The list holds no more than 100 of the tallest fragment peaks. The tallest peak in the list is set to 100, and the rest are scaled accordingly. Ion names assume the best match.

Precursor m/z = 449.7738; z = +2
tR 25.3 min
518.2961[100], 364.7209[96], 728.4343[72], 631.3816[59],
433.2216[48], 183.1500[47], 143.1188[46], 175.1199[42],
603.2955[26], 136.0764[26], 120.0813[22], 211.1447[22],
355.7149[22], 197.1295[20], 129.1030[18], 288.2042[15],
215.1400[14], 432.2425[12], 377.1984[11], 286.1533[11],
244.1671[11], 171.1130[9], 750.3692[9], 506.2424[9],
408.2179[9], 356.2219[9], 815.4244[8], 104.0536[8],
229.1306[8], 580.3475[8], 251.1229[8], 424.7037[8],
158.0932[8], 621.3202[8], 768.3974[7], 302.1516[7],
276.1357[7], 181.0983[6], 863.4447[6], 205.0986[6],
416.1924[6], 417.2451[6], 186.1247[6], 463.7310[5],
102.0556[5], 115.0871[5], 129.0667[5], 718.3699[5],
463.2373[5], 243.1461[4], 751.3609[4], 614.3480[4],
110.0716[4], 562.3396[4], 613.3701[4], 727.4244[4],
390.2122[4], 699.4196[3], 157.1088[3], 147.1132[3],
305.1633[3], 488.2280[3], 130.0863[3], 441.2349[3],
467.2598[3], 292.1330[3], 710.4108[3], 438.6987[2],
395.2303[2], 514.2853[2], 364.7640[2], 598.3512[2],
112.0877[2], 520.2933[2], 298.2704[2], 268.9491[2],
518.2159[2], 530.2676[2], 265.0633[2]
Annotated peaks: 102.06 -> imm. E, 112.09 -> imm. R-NH3, 143.12 -> a2, 157.11 -> y1-H2O, 158.09 -> y1-NH3, 171.11 -> b2, 175.12 -> y1, 183.15 -> internal LP-CO, 197.13 -> internal LT-H2O, 211.14 -> internal LP, 215.14 -> internal LT, 288.20 -> y2, 355.71 -> y6-H2O²⁺, 364.72 -> y6²⁺, 417.25 -> y3, 441.23 -> internal PLTE, 518.30 -> y4, 613.37 -> y5-H2O, 614.35 -> y5-NH3, 631.38 -> y5, 728.43 -> y6
Interpretation: GLPLTELR (confidence 99%)
Modified residues: none | Molecular formula: C40H71N11O12 | Calculated mass: 897.5284 Da | Precursor mass error: +5.2 ppm | Intensity explained: 59% | Backbone bonds with an ion: 6 of 7 | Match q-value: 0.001 | Protein match: Aminodeoxyfutalosine synthase (mqnE, A0A4V0YR60) | Neutral mass: 897.533 Da | Residues whose order the peaks leave open: G1-L2

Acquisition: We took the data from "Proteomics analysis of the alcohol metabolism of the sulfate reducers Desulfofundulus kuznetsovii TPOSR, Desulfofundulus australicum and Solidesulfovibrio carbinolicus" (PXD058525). Conditions of this sample: material: cells; genotype: wild type; treatment: electron donor: ethanol; dose: 20 mM; medium: sulfate basal medium with cobalt and vitamin B12; time: mid-exponential phase. The digestion used trypsin. Peptides were fragmented with HCD and the spectra were recorded on Orbitrap Exploris 480.